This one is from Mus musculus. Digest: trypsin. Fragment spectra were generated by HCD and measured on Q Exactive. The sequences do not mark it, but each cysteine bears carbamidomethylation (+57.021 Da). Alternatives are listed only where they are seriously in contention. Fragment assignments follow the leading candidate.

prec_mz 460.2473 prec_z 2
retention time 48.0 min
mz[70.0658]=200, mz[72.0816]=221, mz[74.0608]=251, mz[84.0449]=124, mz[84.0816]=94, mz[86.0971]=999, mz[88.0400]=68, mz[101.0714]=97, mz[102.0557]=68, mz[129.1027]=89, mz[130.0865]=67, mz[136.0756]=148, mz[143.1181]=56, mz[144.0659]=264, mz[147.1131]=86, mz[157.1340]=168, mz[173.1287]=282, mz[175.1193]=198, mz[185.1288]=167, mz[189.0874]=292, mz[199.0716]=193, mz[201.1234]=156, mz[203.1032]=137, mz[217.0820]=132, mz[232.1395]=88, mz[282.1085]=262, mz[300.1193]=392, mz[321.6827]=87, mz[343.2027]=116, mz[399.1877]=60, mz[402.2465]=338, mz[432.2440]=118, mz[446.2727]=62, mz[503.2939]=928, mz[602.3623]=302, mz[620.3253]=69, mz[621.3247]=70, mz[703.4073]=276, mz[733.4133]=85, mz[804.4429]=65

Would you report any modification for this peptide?
None.

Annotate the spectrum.
y1 at 175.1193; y2 at 232.1395; y4 at 402.2465; y5 at 503.2939; y6 at 602.3623; y7 at 703.4073; b2 at 217.0820; y7-H2O^2+ at 343.2027; b2-H2O at 199.0716; b3-H2O at 300.1193; b4-H2O at 399.1877; a1 at 88.0400; a2 at 189.0874; internal-TV-CO at 173.1287; internal-TV at 201.1234; internal-TT at 203.1032; V immonium at 72.0816; T immonium at 74.0608; L/I immonium at 86.0971

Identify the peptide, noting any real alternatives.
DTTVTGLGR (almost certain, 99%)